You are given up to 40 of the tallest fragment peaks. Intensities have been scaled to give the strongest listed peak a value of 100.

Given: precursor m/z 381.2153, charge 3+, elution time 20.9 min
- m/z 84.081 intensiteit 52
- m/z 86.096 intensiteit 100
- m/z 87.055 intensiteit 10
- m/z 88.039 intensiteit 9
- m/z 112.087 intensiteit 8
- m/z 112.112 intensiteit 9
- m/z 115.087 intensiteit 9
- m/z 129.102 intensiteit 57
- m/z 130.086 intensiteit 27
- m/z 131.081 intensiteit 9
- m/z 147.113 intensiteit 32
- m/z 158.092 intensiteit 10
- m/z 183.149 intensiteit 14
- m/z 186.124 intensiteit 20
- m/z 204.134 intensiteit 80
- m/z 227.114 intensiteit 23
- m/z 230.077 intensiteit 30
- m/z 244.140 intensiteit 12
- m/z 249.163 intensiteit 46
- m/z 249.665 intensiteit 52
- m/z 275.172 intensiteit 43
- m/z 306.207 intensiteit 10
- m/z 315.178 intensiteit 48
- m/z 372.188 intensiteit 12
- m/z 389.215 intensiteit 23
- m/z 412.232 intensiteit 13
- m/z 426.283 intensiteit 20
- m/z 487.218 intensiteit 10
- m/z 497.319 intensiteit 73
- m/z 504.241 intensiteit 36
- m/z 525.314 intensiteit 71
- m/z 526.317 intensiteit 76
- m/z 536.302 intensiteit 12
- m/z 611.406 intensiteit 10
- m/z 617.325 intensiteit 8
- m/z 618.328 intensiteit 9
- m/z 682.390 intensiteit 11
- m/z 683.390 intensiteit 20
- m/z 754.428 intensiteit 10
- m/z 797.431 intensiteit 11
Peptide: ASRPLLDNAGK
Probability correct: 99%
Chemical formula: C48H84N16O16; Precursor error: -0.9 ppm; Bonds covered: 8 of 10; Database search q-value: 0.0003; Measured neutral mass: 1140.624 Da
Ion assignments:
mz,ion
147.11,y1+ +K
204.13,y2+ +G
275.17,y3+ +A
389.22,y4+ +N
504.24,y5+ +D
617.33,y6+ +L
315.18,b3+ +ASR
158.09,b3++
412.23,b4+ +P
525.31,b5+ +L
129.10,y1-H2O+
130.09,y1-NH3+
186.12,y2-H2O+
372.19,y4-NH3+
487.22,y5-NH3+
131.08,a2+
497.32,a5+
230.08,int DN
244.14,int SR
84.08,imm(K-NH3)
86.10,imm(L/I)
87.06,imm(N)
88.04,imm(D)
112.09,imm(R-NH3)

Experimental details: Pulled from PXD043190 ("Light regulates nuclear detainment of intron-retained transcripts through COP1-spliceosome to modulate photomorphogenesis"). Species: Arabidopsis thaliana. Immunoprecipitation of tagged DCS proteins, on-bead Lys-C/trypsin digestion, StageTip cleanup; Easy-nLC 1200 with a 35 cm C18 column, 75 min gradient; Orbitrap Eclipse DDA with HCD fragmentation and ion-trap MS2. Experimental condition: genotype: DCS3 overexpression (HA tag); treatment: immunoprecipitation bait DCS3 (HA tag). Digest: trypsin. MS2 fragmentation method: HCD.